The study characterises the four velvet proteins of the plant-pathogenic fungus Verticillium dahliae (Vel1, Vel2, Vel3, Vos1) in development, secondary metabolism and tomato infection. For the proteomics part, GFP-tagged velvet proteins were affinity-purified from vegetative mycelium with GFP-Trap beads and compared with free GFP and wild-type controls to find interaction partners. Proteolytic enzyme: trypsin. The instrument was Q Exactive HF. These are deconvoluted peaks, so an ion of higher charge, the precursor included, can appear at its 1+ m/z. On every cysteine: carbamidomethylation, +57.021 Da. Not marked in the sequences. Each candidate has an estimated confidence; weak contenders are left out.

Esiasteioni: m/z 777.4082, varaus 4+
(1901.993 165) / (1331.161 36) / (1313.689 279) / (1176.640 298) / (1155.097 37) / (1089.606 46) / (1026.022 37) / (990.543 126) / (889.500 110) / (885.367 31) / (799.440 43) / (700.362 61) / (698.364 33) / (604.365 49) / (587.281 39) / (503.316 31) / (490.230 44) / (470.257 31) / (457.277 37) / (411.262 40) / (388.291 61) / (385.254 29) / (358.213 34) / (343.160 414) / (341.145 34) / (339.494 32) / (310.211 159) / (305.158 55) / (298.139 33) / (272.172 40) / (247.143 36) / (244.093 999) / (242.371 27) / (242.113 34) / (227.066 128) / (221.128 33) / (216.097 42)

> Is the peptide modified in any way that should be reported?
None to report.

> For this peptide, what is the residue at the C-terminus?
The residue is lysine (K).

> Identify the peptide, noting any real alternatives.
DQVFPLVTGTFGGVDFLHSVTGEVTDKLK
Est. probability: 99%

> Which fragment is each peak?
216.097 a2
227.066 b2-NH3
244.093 b2
247.143 VF internal
310.211 PLV internal
343.160 b3
358.213 FPL internal
388.291 y3
411.262 PLVT internal
457.277 VFPL internal
490.230 b4
503.316 y4
587.281 b5
604.365 y5
700.362 b6
799.440 b7
889.500 y8
990.543 y9
1089.606 y10
1176.640 y11
1313.689 y12
1901.993 y18

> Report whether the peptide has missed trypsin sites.
Cleavage did not occur after K27; the total is 1.

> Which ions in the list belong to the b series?
b2, b3, b4, b5, b6 and b7.